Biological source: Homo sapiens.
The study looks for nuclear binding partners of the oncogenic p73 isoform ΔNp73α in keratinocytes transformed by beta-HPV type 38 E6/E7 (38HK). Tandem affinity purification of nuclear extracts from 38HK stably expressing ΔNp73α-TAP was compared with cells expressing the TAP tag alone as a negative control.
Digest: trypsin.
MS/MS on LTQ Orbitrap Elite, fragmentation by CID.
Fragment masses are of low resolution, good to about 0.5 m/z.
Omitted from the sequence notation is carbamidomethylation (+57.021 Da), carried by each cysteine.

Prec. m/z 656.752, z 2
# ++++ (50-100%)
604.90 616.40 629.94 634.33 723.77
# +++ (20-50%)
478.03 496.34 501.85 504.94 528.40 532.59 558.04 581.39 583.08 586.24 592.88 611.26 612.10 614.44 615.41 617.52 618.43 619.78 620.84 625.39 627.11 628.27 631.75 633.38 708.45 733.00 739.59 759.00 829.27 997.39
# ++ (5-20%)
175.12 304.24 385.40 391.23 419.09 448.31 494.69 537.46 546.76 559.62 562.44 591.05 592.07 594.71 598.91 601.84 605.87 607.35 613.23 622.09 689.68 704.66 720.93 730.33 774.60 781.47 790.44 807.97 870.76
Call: EGESEM(+15.99)EGGSER, very strong, 99%
Mods: oxidation on M6
Explained intensity: 9%
Backbone bonds with an ion: 7 of 11
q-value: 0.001
From protein: Transcription elongation factor A protein-like 4 (TCEAL4, Q96EI5)
Protein positions: 79-90
Organism: Homo sapiens
Ion assignments:
| m/z | ion |
|---|---|
| 175.12 | y1 |
| 304.24 | y2 |
| 391.23 | y3 |
| 448.31 | y4 |
| 634.33 | y6 |
| 781.47 | y7 |
| 997.39 | y9 |